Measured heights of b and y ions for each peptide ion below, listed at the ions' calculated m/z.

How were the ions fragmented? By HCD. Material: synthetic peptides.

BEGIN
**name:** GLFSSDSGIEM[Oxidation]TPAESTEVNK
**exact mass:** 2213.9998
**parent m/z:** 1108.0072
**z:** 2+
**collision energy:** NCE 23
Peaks
974.479   1.00 y9 | 1351.605   0.55 y12 | 864.410   0.46 b9 | 261.156   0.45 y2 | 1241.535   0.45 b12
1075.527   0.41 y10 | 677.346   0.36 y6 | 1022.954   0.35 y19(2+) | 1222.562   0.25 y11 | 949.420   0.24 y18(2+)
1140.488   0.23 b11 | 360.224   0.20 y3 | 806.389   0.18 y7 | 993.452   0.18 b10 | 694.304   0.15 b7
1521.710   0.14 y14 | 489.267   0.13 y4 | 590.314   0.13 y5 | 607.272   0.13 b6 | 147.113   0.09 y1
1538.668   0.09 b15 | 1608.742   0.09 y15 | 751.326   0.08 b8 | 905.904   0.08 y17(2+) | 405.213   0.05 b4
1409.625   0.05 b14 | 318.181   0.03 b3 | 492.245   0.03 b5 | 862.388   0.03 y16(2+) | 877.426   0.03 y8
1464.689   0.03 y13
END

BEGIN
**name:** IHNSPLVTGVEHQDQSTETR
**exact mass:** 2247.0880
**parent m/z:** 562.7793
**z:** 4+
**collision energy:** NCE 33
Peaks
744.340   1.00 y13(2+) | 662.362   0.88 b6 | 693.816   0.61 y12(2+) | 452.225   0.51 b4 | 551.250   0.50 y9(2+)
964.433   0.43 y8 | 276.167   0.31 y2 | 836.374   0.31 y7 | 549.278   0.29 b5 | 593.289   0.25 y5
251.150   0.23 b2 | 793.874   0.23 y14(2+) | 721.348   0.22 y6 | 506.257   0.16 y4 | 615.771   0.15 y10(2+)
761.430   0.15 b7 | 365.193   0.14 b3 | 1101.492   0.14 y9 | 275.143   0.13 b5(2+) | 665.305   0.11 y11(2+)
175.119   0.08 y1 | 405.209   0.08 y3 | 1230.535   0.07 y10 | 381.219   0.05 b7(2+) | 331.685   0.04 b6(2+)
431.743   0.04 b8(2+) | 496.562   0.02 y13(3+) | 482.720   0.01 y8(2+) | 919.500   0.01 b9
END

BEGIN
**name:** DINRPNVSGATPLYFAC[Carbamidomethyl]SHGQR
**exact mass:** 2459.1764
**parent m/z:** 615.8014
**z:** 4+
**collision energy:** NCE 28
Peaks
668.317   1.00 y11(2+) | 744.696   0.33 y20(3+) | 445.880   0.31 y11(3+) | 710.358   0.24 b6 | 563.248   0.22 y9(2+)
782.870   0.16 y14(2+) | 718.841   0.14 y12(2+) | 809.426   0.14 b7 | 826.386   0.14 y15(2+) | 229.118   0.12 b2
512.762   0.12 b10(2+) | 611.812   0.12 b12(2+) | 815.358   0.12 y7 | 962.426   0.12 y8 | 405.217   0.10 b7(2+)
619.790   0.10 y10(2+) | 1024.517   0.10 b10 | 360.199   0.08 y3 | 448.733   0.08 b8(2+) | 499.262   0.08 b4
744.321   0.08 y6 | 953.480   0.08 b9 | 175.119   0.06 y1 | 408.182   0.06 y7(2+) | 477.244   0.06 b9(2+)
479.563   0.06 y12(3+) | 481.717   0.06 y8(2+) | 497.258   0.06 y4 | 584.290   0.06 y5 | 754.359   0.04 y13(2+)
823.420   0.04 b15(2+) | 896.458   0.04 b8 | 355.683   0.02 b6(2+) | 706.681   0.02 y19(3+) | 1335.626   0.02 y11
END